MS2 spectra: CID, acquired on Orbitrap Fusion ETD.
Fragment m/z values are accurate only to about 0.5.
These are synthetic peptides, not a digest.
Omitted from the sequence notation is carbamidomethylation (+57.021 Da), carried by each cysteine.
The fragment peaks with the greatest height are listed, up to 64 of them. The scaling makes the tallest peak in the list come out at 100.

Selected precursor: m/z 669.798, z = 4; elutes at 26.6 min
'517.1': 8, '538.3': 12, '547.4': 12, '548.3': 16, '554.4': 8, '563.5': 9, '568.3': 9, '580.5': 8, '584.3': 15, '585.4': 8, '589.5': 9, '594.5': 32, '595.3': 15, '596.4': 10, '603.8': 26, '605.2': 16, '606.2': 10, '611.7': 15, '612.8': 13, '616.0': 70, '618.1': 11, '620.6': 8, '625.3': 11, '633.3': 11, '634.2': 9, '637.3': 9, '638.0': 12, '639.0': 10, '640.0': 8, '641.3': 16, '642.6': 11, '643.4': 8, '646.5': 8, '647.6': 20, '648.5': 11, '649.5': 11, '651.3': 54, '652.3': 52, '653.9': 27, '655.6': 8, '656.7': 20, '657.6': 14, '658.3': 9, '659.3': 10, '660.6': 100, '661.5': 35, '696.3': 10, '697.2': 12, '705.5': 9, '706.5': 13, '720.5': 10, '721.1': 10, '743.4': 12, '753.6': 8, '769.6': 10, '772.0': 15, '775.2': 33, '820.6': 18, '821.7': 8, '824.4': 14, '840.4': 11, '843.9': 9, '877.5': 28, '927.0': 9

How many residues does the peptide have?
Number of residues: 25.

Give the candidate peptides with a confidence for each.
SEHYAAPQLHGYGPMNVNM(+15.99)AAHHGA
Conf.: 98%

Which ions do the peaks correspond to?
{"b(4)": 517.1, "y(12)²⁺": 633.3, "b(6)": 659.3, "b(13)²⁺": 706.5, "y(14)²⁺": 743.4, "y(15)²⁺": 772.0, "y(22)³⁺": 775.2, "b(15)²⁺": 820.6, "y(8)": 824.4, "y(16)²⁺": 840.4, "b(16)²⁺": 877.5, "b(17)²⁺": 927.0}

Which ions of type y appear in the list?
y8, y12, y14, y15, y16 and y22.

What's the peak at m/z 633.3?
Peak at m/z 633.3, assigned y(12)²⁺: the last 12 residues (PMNVNMAAHHGA), charge 2+.

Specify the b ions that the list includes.
b4, b6, b13, b15, b16 and b17.